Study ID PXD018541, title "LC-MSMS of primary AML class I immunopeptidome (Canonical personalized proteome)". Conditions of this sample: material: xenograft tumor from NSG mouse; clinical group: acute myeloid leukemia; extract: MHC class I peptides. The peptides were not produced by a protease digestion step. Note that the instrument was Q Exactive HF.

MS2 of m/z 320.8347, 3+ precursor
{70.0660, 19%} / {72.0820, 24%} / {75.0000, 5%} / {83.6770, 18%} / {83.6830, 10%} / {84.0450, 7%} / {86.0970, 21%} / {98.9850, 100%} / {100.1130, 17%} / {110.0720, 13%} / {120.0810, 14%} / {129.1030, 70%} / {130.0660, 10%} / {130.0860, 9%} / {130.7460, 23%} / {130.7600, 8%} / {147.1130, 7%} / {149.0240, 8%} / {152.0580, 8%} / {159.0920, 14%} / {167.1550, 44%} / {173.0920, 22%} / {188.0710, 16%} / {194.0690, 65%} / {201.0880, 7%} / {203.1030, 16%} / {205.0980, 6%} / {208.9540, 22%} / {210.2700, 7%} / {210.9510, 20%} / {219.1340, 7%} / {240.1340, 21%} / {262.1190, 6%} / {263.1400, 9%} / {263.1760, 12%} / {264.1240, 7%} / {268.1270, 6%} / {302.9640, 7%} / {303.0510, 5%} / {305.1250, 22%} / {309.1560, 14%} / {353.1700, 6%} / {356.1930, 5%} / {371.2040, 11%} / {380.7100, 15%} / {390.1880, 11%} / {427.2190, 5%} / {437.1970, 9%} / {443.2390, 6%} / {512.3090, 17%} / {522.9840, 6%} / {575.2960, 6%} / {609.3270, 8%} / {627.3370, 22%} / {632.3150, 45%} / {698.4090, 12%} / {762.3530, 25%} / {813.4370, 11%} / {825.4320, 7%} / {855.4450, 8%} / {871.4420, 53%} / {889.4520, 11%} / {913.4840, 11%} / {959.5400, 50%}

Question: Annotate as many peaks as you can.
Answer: y1 +W = 205.0980; y2 +G = 262.1190; y6 = 575.2960; y7 +G = 632.3150; y8²⁺ +K = 380.7100; y9 +E = 889.4520; b2 +AE = 201.0880; y4-H2O = 443.2390; y9-H2O = 871.4420; a2 = 173.0920; imm(E-H2O) = 84.0450; imm(W) = 159.0920

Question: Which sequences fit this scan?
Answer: AEKGGGKAGW (very high, 99%)

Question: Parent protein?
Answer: Protein Jumonji (JARID2, Q92833), residues 542 to 551.

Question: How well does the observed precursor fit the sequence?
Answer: The mass error is -0.2 ppm, as the calculated m/z is 320.8348.

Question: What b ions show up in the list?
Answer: b2.

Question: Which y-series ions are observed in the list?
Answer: y1, y2, y6, y7, y8 and y9.